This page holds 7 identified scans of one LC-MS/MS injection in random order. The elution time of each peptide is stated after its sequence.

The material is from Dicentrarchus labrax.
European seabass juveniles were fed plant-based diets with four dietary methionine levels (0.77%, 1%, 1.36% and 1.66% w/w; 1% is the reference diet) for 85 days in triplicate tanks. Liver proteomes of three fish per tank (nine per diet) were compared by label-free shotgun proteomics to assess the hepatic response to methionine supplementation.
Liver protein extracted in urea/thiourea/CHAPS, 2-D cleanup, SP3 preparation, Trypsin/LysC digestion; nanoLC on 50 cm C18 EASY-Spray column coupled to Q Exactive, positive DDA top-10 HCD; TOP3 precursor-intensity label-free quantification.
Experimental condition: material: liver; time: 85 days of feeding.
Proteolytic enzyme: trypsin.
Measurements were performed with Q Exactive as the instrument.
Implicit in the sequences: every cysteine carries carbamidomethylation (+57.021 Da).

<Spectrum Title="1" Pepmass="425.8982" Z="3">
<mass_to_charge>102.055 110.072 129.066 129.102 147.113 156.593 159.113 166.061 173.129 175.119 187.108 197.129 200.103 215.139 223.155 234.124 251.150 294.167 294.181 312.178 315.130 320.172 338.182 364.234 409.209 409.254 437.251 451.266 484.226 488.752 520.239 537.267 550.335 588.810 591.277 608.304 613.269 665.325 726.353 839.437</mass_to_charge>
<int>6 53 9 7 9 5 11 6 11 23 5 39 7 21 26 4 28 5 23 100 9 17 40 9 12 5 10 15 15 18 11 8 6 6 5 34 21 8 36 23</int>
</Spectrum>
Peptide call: VSIHIIEGDHR (0.99)
Explained peaks:
mz,ion
102.06,Imm-E
110.07,Imm-H
156.59,y2++
159.11,a2+
175.12,y1+
187.11,b2+
223.16,int(IH-CO)
251.15,int(IH)
294.17,y2-H2O+
312.18,y2+
320.17,int(SIH-H2O)
338.18,int(SIH)
364.23,int(IHI)
409.25,a4+
437.25,b4+
451.27,int(SIHI)
484.23,y4+
488.75,y8++
550.34,b5+
588.81,y10++
613.27,y5+
726.35,y6+
839.44,y7+
tR = 31.6 min

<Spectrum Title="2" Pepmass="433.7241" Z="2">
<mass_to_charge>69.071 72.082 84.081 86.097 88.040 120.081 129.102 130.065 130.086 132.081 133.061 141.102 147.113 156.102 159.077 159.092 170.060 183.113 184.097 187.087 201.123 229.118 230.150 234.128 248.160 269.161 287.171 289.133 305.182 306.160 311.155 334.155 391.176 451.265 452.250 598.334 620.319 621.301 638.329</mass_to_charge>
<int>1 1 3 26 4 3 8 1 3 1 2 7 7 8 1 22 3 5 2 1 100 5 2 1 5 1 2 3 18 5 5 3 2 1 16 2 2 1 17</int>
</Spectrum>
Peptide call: DIWFGTK (0.99)
Explained peaks:
mz,ion
84.08,Imm-K-NH3
86.10,Imm-L/I
88.04,a1+
120.08,Imm-F
129.10,y1-H2O+
130.09,y1-NH3+
147.11,y1+
159.08,int(GT)
159.09,Imm-W
201.12,a2+
229.12,b2+
230.15,y2-H2O+
248.16,y2+
287.17,y3-H2O+
305.18,y3+
306.16,int(WF-CO)
311.16,y5-NH3++
334.16,int(WF)
391.18,int(WFG)
452.25,y4+
620.32,y5-H2O+
621.30,y5-NH3+
638.33,y5+
tR = 87.1 min

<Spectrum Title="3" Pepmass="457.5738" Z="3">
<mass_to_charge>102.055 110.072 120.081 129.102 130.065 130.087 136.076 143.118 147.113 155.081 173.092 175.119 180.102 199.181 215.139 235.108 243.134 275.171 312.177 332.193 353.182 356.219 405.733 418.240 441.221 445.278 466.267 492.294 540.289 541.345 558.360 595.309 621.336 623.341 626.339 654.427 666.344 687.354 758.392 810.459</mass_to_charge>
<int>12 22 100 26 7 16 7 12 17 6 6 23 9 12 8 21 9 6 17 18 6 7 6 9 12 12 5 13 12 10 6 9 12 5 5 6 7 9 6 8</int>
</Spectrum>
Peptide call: QELIEAFVEHR (0.99)
Explained peaks:
mz,ion
102.06,Imm-E
110.07,Imm-H
120.08,Imm-F
175.12,y1+
215.14,int(EL-CO)
243.13,int(EL)
312.18,y2+
353.18,b3-H2O+
356.22,int(ELI)
441.22,y3+
466.27,b4-H2O+
540.29,y4+
595.31,b5-H2O+
666.34,b6-H2O+
687.35,y5+
758.39,y6+
tR = 82.4 min

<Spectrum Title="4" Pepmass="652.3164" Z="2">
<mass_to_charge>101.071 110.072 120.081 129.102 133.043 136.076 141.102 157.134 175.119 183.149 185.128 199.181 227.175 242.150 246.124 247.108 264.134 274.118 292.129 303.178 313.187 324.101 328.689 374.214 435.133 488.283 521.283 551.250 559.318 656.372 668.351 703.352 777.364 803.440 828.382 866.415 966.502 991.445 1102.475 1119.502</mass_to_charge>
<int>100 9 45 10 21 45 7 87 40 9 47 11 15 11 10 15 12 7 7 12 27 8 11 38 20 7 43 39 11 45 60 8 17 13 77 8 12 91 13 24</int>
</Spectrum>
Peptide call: ALQYCFFAQR (0.99)
Explained peaks:
mz,ion
101.07,Imm-Q
120.08,Imm-F
133.04,Imm-C(cam)
136.08,Imm-Y
157.13,a2+
175.12,y1+
185.13,b2+
242.15,int(LQ)
264.13,int(QY-CO)
292.13,int(QY)
303.18,y2+
313.19,b3+
324.10,int(YC)
374.21,y3+
521.28,y4+
668.35,y5+
828.38,y6+
991.45,y7+
1102.48,y8-NH3+
1119.50,y8+
tR = 90.1 min

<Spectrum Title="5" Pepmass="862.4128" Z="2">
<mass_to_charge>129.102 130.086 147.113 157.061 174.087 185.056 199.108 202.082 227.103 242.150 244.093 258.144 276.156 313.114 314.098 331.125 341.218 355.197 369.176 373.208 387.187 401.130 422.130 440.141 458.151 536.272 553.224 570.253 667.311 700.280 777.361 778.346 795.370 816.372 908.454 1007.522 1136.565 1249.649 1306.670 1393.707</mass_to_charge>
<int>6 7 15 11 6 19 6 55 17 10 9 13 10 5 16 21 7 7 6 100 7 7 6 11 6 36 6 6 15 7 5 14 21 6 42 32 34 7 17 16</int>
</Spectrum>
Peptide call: SNESGLEVIQMYPEK (0.99)
Explained peaks:
mz,ion
129.10,y1-H2O+
130.09,y1-NH3+
147.11,y1+
174.09,a2+
185.06,b2-NH3+
199.11,int(PE-CO)
202.08,b2+
227.10,int(PE)
242.15,int(IQ)
244.09,int(NE)
258.14,y2-H2O+
276.16,y2+
313.11,b3-H2O+
314.10,b3-NH3+
331.13,b3+
341.22,int(VIQ)
355.20,y3-H2O+
373.21,y3+
387.19,int(ESGL)
401.13,b4-NH3+
458.15,b5-NH3+
536.27,y4+
570.25,b6-H2O+
667.31,y5+
700.28,b7-NH3+
777.36,y6-H2O+
778.35,y6-NH3+
795.37,y6+
816.37,b8+
908.45,y7+
1007.52,y8+
1136.57,y9+
1249.65,y10+
1306.67,y11+
1393.71,y12+
tR = 91.1 min

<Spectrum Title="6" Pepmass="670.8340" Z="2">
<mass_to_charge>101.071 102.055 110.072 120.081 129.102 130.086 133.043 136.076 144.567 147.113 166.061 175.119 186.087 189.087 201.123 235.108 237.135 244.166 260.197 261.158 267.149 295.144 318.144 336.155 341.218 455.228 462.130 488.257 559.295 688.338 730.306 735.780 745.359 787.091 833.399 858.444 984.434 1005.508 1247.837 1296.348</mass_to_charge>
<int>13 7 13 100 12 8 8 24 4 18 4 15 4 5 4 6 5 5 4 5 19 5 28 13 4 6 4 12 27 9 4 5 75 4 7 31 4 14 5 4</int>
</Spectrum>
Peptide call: TSFFLGEAGNAAR (0.99)
Explained peaks:
mz,ion
102.06,Imm-E
120.08,Imm-F
175.12,y1+
186.09,int(NA)
189.09,b2+
235.11,int(SF)
261.16,int(FL)
267.15,int(FF-CO)
295.14,int(FF)
318.14,b3-H2O+
336.16,b3+
488.26,y5+
559.30,y6+
688.34,y7+
745.36,y8+
858.44,y9+
1005.51,y10+
tR = 77.0 min

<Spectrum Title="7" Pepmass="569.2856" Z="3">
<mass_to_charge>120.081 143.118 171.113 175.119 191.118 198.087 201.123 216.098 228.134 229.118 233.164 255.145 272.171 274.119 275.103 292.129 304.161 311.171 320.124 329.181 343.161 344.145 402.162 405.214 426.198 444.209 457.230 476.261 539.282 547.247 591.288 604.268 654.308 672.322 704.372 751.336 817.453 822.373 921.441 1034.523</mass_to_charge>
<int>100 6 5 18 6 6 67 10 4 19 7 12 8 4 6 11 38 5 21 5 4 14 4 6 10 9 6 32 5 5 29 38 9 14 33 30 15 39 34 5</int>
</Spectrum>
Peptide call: DLDINTIVAFGQDER (0.99)
Explained peaks:
mz,ion
120.08,Imm-F
143.12,int(VA-CO)
171.11,int(VA)
175.12,y1+
198.09,int(NT-H2O)
201.12,a2+
216.10,int(NT)
228.13,int(IN)
229.12,b2+
304.16,y2+
311.17,int(INT-H2O)
329.18,int(INT)
343.16,int(DIN)
344.15,b3+
402.16,y3-NH3+
444.21,int(DINT)
457.23,b4+
547.25,y4+
604.27,y5+
654.31,b6-H2O+
672.32,b6+
751.34,y6+
822.37,y7+
921.44,y8+
1034.52,y9+
tR = 136.7 min